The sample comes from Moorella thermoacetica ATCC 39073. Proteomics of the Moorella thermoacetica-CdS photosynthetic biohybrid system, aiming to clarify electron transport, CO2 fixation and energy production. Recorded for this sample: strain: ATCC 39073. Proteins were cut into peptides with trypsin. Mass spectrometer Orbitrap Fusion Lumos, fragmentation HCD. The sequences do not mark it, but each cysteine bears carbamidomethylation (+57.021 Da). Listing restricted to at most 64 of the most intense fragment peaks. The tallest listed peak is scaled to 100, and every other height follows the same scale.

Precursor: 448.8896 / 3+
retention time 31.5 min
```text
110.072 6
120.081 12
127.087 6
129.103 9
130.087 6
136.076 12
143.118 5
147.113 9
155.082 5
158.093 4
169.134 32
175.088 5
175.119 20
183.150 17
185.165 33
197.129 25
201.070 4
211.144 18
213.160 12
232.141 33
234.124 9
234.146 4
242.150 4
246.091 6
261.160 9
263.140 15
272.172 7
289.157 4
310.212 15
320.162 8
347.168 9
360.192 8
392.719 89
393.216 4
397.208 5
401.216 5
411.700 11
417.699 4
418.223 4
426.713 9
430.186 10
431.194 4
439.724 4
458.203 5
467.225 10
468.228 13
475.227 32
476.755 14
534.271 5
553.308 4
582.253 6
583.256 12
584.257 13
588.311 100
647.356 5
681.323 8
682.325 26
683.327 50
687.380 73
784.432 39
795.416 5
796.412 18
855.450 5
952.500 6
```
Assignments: 110.072 imm H; 120.081 imm F; 129.103 y1-H2O; 130.087 y1-NH3; 136.076 imm Y; 147.113 y1; 234.146 y2; 246.091 b2; 397.208 y3; 476.755 y8^2+; 534.271 y4; 647.356 y5; 855.450 y7; 952.500 y8
Best match: MNFPAHLHYSK (confidence 90%)
Mods: none | Monoisotopic mass: 1343.6445 Da | Mass error: +1.9 ppm | Bond coverage: 8 of 10 | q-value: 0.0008 | Taxon: Neomoorella thermoacetica | Neutral mass: 1343.647 Da
Apparently also in the isolation window: LPVIQDGR/2 at m/z 449.26, with 175.119 y1; 211.144 b2; 232.141 y2; 310.212 b3; 347.168 y3; 475.227 y4; 588.311 y5; 687.380 y6; 784.432 y7